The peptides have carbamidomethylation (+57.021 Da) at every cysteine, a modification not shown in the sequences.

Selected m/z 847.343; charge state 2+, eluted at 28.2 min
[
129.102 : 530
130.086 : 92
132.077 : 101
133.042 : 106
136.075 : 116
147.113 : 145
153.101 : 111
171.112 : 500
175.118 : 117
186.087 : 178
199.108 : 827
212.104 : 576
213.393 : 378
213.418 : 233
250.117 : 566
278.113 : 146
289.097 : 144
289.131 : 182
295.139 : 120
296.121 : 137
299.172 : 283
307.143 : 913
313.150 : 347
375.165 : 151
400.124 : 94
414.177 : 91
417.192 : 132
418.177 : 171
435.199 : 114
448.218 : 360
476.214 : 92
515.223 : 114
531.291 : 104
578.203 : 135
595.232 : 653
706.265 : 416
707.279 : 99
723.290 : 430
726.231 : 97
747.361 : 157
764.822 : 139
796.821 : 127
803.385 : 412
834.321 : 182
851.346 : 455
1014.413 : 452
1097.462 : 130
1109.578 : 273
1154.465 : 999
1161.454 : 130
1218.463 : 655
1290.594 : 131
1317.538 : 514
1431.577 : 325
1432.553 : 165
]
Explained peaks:
mz,ion
147.113,y1
307.143,y2
435.199,y3
595.232,y4
723.290,y5
851.346,y6
1014.413,y7
1161.454,y8
1218.463,y9
796.821,y12^2
199.108,b2
313.150,b3
476.214,b4
129.102,y1-H2O
130.086,y1-NH3
289.131,y2-H2O
417.192,y3-H2O
418.177,y3-NH3
578.203,y4-NH3
706.265,y5-NH3
834.321,y6-NH3
1154.465,y9-CH4SO
1317.538,y10-CH4SO
1431.577,y11-CH4SO
764.822,y12-CH4SO^2
295.139,b3-H2O
296.121,b3-NH3
515.223,b5-H2O
171.112,a2
448.218,a4
212.104,int(PN)
250.117,int(NY-CO)
278.113,int(NY)
289.097,int(QC)
375.165,int(PNY)
133.042,imm. C(cam)
136.075,imm. Y
First choice: TPNYGM(ox)YQQCQCK [0.99]
Modifications: oxidation on M6
Formula: C69H104N20O24S3
Intensity explained: 79%
Bonds covered: 12 of 12
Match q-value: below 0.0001
Source protein: Cellulase (DPMN_050895, A0A9D4HNF6)
Position in protein: 185-197
Protein's organism: Dreissena polymorpha
Measured neutral mass: 1692.671 Da
Residues whose order the peaks leave open: none

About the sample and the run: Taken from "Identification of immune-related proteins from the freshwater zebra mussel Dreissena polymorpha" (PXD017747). Biological source: Dreissena polymorpha. Peptides were produced with trypsin as the protease. The instrument was Q Exactive HF.